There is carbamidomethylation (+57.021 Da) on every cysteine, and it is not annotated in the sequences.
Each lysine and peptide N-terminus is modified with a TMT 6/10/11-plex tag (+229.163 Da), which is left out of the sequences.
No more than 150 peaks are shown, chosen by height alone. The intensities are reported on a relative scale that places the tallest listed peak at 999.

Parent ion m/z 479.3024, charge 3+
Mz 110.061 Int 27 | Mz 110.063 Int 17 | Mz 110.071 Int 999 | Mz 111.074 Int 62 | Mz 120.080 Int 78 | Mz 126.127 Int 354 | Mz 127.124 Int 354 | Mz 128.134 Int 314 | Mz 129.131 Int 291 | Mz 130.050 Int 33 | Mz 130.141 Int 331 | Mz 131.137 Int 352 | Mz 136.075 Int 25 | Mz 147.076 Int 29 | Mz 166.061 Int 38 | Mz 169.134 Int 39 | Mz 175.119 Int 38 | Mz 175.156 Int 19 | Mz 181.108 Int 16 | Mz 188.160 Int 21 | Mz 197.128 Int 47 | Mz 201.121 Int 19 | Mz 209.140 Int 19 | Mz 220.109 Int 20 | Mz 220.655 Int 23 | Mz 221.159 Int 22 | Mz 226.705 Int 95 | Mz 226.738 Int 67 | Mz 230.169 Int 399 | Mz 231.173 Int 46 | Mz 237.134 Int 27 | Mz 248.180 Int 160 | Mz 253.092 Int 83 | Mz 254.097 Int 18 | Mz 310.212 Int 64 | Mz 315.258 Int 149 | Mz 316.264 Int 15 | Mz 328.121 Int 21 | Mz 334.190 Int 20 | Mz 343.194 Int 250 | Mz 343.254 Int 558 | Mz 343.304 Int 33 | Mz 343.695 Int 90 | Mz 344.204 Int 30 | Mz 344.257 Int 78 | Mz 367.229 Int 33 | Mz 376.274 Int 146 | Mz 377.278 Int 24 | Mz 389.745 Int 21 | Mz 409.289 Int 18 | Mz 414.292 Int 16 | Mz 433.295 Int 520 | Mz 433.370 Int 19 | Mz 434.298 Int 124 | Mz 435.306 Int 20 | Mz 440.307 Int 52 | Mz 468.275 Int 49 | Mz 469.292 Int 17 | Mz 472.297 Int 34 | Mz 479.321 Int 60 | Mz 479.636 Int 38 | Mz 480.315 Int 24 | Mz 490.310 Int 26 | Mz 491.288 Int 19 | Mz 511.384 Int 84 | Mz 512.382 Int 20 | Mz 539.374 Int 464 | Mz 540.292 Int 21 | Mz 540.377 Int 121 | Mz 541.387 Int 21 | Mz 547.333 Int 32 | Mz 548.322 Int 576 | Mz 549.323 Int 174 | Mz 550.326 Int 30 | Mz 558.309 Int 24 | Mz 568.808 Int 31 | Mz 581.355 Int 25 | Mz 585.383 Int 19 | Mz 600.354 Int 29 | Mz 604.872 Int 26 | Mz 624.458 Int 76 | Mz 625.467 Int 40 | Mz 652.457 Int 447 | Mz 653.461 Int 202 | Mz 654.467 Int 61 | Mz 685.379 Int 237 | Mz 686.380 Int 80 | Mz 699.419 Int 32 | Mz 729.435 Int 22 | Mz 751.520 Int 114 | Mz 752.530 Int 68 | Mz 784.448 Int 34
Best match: IPVLVHDGK (99%)
Calculated monoisotopic mass: 1434.8964 Da; Precursor mass error: -7.7 ppm; Intensity explained: 84%; Bonds covered: 8 of 8; Protein match: Glutathione S-transferase U10 (GSTU10, Q9CA57); Protein's organism: Arabidopsis thaliana
Ion assignments: 110.071 -> immonium H, 111.074 -> immonium H+i, 126.127 -> reporter ion, 127.124 -> reporter ion, 128.134 -> reporter ion, 129.131 -> reporter ion, 130.141 -> reporter ion, 131.137 -> reporter ion, 169.134 -> internal PV-28, 197.128 -> internal PV, 209.140 -> internal VH-28, 230.169 -> cleaved tag, 231.173 -> cleaved tag+i, 237.134 -> internal VH, 253.092 -> internal HD, 254.097 -> internal HD+i, 310.212 -> internal PVL, 315.258 -> a1, 316.264 -> a1+i, 334.190 -> y4-18^2, 343.194 -> y4^2, 343.254 -> b1, 343.695 -> y4^2+i, 376.274 -> y1, 377.278 -> y1+i, 433.295 -> y2, 434.298 -> y2+i, 435.306 -> y2+2i, 440.307 -> b2, 539.374 -> b3, 540.377 -> b3+i, 541.387 -> b3+2i, 547.333 -> y8^2, 548.322 -> y3, 549.323 -> y3+i, 550.326 -> y3+2i, 624.458 -> a4, 625.467 -> a4+i, 652.457 -> b4, 653.461 -> b4+i, 654.467 -> b4+2i, 685.379 -> y4, 686.380 -> y4+i, 751.520 -> b5, 752.530 -> b5+i, 784.448 -> y5

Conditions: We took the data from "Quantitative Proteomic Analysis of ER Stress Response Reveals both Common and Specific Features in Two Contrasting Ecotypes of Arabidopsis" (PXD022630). The sample was sourced from Arabidopsis thaliana. Enzyme used for proteolysis: trypsin. Note that the data were acquired on Q Exactive with HCD fragmentation.